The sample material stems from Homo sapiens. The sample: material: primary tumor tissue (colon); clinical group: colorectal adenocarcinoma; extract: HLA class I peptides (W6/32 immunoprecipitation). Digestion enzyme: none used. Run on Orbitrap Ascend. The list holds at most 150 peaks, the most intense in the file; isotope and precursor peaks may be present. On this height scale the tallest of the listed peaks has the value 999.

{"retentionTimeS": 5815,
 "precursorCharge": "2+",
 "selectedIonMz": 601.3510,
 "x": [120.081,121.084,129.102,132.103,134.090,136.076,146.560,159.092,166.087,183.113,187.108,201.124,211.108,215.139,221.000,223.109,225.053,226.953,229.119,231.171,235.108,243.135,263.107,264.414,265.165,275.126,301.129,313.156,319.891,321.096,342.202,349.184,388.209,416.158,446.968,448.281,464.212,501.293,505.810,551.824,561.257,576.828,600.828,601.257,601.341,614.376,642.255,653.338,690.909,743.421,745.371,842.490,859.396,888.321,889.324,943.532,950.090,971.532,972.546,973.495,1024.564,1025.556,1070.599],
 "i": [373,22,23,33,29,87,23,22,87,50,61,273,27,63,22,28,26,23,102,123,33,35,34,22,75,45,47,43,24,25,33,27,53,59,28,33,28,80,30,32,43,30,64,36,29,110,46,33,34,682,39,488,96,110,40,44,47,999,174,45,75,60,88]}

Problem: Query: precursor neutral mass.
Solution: The m/z less the proton mass (1.00728), all multiplied by 2, is 1200.687 Da.

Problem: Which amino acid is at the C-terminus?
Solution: L/I (leucine or isoleucine).

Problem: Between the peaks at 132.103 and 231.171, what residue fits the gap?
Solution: A gap of 99.068 fits valine (V), residue mass 99.068.

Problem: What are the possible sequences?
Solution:
- HHLLLEVEVI (0.99)

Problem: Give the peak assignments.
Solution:
m/z 132.103: y1
m/z 201.124: internal EV-CO
m/z 211.108: internal EV-H2O
m/z 215.139: internal LE-CO
m/z 229.119: internal EV
m/z 231.171: y2
m/z 243.135: internal LE
m/z 275.126: b2
m/z 342.202: y3-H2O
m/z 388.209: b3
m/z 501.293: b4
m/z 614.376: b5
m/z 743.421: b6
m/z 842.490: b7
m/z 943.532: a8
m/z 971.532: b8
m/z 1070.599: b9